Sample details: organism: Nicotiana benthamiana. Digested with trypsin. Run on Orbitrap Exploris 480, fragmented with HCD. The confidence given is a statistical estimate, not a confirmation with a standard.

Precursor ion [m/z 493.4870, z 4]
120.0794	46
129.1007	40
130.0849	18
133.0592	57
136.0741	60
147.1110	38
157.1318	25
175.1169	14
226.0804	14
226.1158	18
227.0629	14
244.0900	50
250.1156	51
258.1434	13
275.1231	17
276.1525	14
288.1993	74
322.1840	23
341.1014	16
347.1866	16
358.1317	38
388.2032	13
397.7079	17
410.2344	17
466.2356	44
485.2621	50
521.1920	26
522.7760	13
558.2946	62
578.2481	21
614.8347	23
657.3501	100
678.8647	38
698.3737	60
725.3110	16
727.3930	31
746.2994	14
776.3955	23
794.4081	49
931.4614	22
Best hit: EREYFATSPDYGHLASK
Chance of being right: 90%
Modifications: none; Monoisotopic mass: 1969.9170 Da; Error: +1.0 ppm; Share of listed intensity explained: 19%; Residues the ladder does not order: E1-Y4, A6-D10, Y11-S16
Peaks accounted for: 136.0741 immonium Y | 120.0794 immonium F | 129.1007 y1-H2O | 147.1110 y1 | 578.2481 b4 | 130.0849 y1-NH3 | 725.3110 b5 | 388.2032 y7 2+